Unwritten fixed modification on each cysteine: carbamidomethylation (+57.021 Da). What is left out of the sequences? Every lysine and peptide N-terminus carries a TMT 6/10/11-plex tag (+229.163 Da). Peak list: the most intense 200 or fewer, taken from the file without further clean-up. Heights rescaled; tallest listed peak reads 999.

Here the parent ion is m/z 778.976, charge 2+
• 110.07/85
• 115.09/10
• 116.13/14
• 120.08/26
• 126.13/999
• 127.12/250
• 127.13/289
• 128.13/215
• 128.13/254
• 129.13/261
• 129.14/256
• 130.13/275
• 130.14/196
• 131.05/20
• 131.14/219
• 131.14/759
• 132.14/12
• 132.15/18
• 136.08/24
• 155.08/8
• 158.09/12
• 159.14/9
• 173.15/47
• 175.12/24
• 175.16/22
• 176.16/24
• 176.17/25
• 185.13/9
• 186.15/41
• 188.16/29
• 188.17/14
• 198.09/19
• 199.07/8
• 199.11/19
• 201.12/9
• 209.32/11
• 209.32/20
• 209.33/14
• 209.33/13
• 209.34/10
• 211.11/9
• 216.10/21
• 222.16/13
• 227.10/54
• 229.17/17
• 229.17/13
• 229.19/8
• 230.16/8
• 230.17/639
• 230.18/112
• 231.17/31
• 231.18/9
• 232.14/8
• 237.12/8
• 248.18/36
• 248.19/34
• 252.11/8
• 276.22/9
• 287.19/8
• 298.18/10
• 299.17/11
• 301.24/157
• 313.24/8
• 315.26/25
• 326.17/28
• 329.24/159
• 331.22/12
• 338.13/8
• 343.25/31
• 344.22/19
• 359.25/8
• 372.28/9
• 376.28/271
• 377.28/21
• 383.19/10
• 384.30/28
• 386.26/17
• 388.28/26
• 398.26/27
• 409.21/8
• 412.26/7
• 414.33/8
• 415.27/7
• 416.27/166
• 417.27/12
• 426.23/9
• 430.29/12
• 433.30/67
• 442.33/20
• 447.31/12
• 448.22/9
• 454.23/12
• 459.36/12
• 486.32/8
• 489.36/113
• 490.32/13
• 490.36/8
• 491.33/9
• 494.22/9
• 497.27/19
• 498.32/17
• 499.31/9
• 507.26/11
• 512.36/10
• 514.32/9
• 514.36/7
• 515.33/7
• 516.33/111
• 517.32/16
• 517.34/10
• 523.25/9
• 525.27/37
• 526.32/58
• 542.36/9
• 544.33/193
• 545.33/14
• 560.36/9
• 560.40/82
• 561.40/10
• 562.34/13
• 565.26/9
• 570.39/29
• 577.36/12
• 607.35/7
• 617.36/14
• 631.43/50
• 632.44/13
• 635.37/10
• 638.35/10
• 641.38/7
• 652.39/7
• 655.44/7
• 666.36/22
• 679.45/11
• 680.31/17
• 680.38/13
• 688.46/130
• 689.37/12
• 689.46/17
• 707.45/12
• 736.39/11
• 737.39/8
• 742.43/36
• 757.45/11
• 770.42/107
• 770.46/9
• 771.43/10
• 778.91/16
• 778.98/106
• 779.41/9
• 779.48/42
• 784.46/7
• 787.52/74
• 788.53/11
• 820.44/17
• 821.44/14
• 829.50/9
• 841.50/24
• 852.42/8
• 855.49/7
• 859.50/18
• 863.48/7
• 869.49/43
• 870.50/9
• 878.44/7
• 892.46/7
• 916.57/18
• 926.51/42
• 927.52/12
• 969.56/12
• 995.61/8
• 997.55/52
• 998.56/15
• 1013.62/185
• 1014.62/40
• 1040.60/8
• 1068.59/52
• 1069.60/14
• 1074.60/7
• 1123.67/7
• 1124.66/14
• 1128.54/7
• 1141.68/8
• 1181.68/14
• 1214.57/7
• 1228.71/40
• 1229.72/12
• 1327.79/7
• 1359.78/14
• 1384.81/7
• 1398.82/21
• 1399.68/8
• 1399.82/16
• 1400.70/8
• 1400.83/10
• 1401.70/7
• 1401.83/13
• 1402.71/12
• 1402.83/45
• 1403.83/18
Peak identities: 126.13 (reporter), 127.12 (reporter), 127.13 (reporter), 128.13 (reporter), 128.13 (reporter), 129.13 (reporter), 129.14 (reporter), 130.13 (reporter), 130.14 (reporter), 131.14 (reporter), 131.14 (reporter), 132.14 (reporter+i), 132.15 (reporter+i), 185.13 (int(AI)), 198.09 (int(SQ-H2O)), 199.11 (int(PE-CO)), 216.10 (int(SQ)), 227.10 (int(PE)), 230.17 (cleaved tag), 231.17 (cleaved tag+i), 299.17 (int(VGAA)), 301.24 (a1), 326.17 (int(PEV)), 329.24 (b1), 359.25 (y1-NH3), 376.28 (y1), 377.28 (y1+i), 383.19 (int(PEVG)), 388.28 (a2), 398.26 (b2-H2O), 416.27 (b2), 417.27 (b2+i), 454.23 (int(QPEV)), 489.36 (y2), 490.36 (y2+i), 516.33 (a3), 517.34 (a3+i), 525.27 (int(PEVGAA)), 526.32 (b3-H2O), 544.33 (b3), 545.33 (b3+i), 560.40 (y3), 561.40 (y3+i), 562.34 (y9-H2O^2), 631.43 (y4), 632.44 (y4+i), 641.38 (b4), 688.46 (y5), 689.46 (y5+i), 742.43 (a5), 770.42 (b5), 770.46 (p-NH3^2), 771.43 (b5+i), 778.98 (p^2), 779.48 (p^2+i), 787.52 (y6), 788.53 (y6+i), 841.50 (a6), 869.49 (b6), 870.50 (b6+i), 916.57 (y7), 926.51 (b7), 927.52 (b7+i), 969.56 (a8), 995.61 (y8-H2O), 997.55 (b8), 998.56 (b8+i), 1013.62 (y8), 1014.62 (y8+i), 1040.60 (a9), 1068.59 (b9), 1069.60 (b9+i), 1123.67 (y9-H2O), 1124.66 (y9-NH3), 1141.68 (y9), 1181.68 (b10), 1228.71 (y10), 1229.72 (y10+i)
Likeliest peptide: VSQPEVGAAIK, high
PTMs: only the fixed ones | Chemical formula: C64[13C]8H123N15[15N]2O20 | Protein match: Telomeric repeat-binding factor 2-interacting protein 1 (TERF2IP, Q9NYB0)
Looks chimeric with: LFSQDECAK/2 at m/z 778.41, with 447.31 (y2), 490.32 (b2), 577.36 (b3), 607.35 (y3), 736.39 (y4), 820.44 (b5)

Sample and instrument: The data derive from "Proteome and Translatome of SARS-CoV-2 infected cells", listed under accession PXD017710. Origin (species): Homo sapiens. The sample: run type: fraction series; material: cells; fraction: 4. Proteins were proteolysed with trypsin. MS/MS on Q Exactive HF, fragmentation by HCD.